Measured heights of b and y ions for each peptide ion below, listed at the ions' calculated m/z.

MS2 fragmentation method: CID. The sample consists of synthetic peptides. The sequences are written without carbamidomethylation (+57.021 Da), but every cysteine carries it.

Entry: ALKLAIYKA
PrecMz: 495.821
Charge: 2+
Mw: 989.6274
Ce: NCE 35
mz_values: [185.128,218.150,249.176,313.223,381.213,387.250,403.760,426.307,451.297,460.302,565.334,610.429,678.419,773.492,806.513,901.587,919.598]
intensity_values: [0.130,0.280,0.040,0.160,0.340,0.050,1.000,0.550,0.990,0.540,0.580,0.450,0.870,0.850,0.430,0.040,0.010]
assignment: ["b2","y2","b5^2+","b3","y3","b7^2+","y7^2+","b4","b8^2+","y8^2+","y5","b6","y6","b7","y7","b8","y8"]

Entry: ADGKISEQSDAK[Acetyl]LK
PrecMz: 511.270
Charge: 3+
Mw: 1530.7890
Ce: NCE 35
mz_values: [147.113,186.598,187.071,243.140,244.093,260.197,308.687,351.177,352.203,372.188,415.206,416.232,430.302,458.722,480.753,485.272,501.340,524.269,551.754,572.304,580.812,616.366,636.807,644.859,673.370,693.349,701.346,703.398,730.883,829.405,831.457]
intensity_values: [0.010,0.010,0.140,0.060,0.020,0.060,0.010,0.040,0.100,0.030,0.300,0.150,0.390,0.180,0.060,0.130,0.310,0.020,0.080,0.070,0.070,0.320,0.090,1.000,0.770,0.090,0.130,0.600,0.210,0.060,0.040]
assignment: ["y1","b4^2+","b2","b5^2+","b3","y2","y5^2+","b7^2+","y6^2+","b4","b8^2+","y7^2+","y3","b9^2+","y8^2+","b5","y4","y9^2+","b11^2+","b6","y10^2+","y5","b12^2+","y11^2+","y12^2+","b13^2+","b7","y6","y13^2+","b8","y7"]

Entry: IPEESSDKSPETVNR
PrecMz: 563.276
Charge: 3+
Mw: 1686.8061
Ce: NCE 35
mz_values: [211.144,289.162,340.187,358.190,388.230,401.706,465.754,469.229,487.227,489.278,523.267,535.754,600.275,610.299,618.321,674.821,715.373,739.342,758.320,787.868,802.405,886.415,973.447]
intensity_values: [0.044,0.022,0.044,0.444,0.067,0.222,0.067,0.067,0.089,0.222,0.044,0.022,0.044,0.178,0.111,0.244,0.356,0.600,0.111,1.000,0.089,0.289,0.089]
assignment: ["b2","y2","b3","y6^2+","y3","y7^2+","y8^2+","b4","b9^2+","y4","y9^2+","b10^2+","b11^2+","y11^2+","y5","y12^2+","y6","y13^2+","b7","y14^2+","y7","b8","b9"]

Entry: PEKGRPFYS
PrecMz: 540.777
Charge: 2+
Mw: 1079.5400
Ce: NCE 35
mz_values: [227.103,269.113,284.664,335.171,355.198,363.682,406.724,412.219,416.182,427.730,488.256,492.251,513.234,568.320,665.373,669.336,726.357,812.441,854.452,975.505,983.495]
intensity_values: [0.190,0.050,0.010,0.010,0.070,0.020,0.100,0.140,0.020,0.450,1.000,0.310,0.180,0.170,0.040,0.040,0.570,0.060,0.640,0.030,0.100]
assignment: ["b2","y2","b5^2+","y5^2+","b3","y6^2+","b7^2+","b4","y3","y7^2+","b8^2+","y8^2+","y4","b5","b6","y5","y6","b7","y7","b8","y8"]

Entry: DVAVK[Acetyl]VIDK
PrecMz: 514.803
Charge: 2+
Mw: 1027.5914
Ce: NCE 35
mz_values: [215.103,262.140,286.140,372.237,375.224,384.237,385.208,407.755,457.289,474.292,555.314,644.398,654.382,743.466,767.466,814.503,882.493]
intensity_values: [0.330,0.240,0.270,0.020,0.080,0.030,0.320,0.520,0.020,0.120,0.100,0.590,0.110,0.330,0.330,1.000,0.140]
assignment: ["b2","y2","b3","y6^2+","y3","b7^2+","b4","y7^2+","y8^2+","y4","b5","y5","b6","y6","b7","y7","b8"]

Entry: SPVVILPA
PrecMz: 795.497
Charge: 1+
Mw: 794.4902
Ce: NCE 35
mz_values: [284.160,383.229,413.276,496.313,609.397,706.450]
intensity_values: [0.010,0.050,0.020,0.320,1.000,0.020]
assignment: ["b3","b4","y4","b5","b6","b7"]

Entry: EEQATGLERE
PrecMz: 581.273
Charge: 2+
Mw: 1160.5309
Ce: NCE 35
mz_values: [259.092,304.162,352.682,387.151,433.204,452.230,458.188,507.746,516.751,546.288,559.236,603.310,616.257,704.357,729.341,775.394,858.384,903.453,1014.485]
intensity_values: [0.044,0.211,0.022,0.056,0.456,0.133,0.078,0.967,0.078,0.156,0.189,1.000,0.022,0.667,0.067,0.311,0.056,0.111,0.167]
assignment: ["b2","y2","y6^2+","b3","y3","y8^2+","b4","b9^2+","y9^2+","y4","b5","y5","b6","y6","b7","y7","b8","y8","b9"]

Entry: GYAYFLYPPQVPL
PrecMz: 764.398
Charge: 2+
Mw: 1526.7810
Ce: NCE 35
mz_values: [229.155,292.129,328.223,455.193,456.282,553.334,602.261,650.387,715.345,813.451,878.408,926.535,975.461,1073.603,1200.572,1299.641]
intensity_values: [0.030,0.030,0.010,0.060,0.030,0.020,0.070,1.000,0.390,0.340,0.820,0.110,0.040,0.180,0.020,0.130]
assignment: ["y2","b3","y3","b4","y4","y5","b5","y6","b6","y7","b7","y8","b8","y9","b10","b11"]

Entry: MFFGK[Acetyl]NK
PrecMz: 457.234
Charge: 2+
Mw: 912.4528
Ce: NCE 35
mz_values: [147.113,244.645,261.156,279.116,318.179,391.713,426.185,431.261,483.206,488.283,635.351,653.312,767.354,782.420]
intensity_values: [0.010,0.010,0.020,0.370,0.030,0.070,0.090,0.020,0.010,0.180,1.000,0.040,0.020,0.180]
assignment: ["y1","y4^2+","y2","b2","y5^2+","y6^2+","b3","y3","b4","y4","y5","b5","b6","y6"]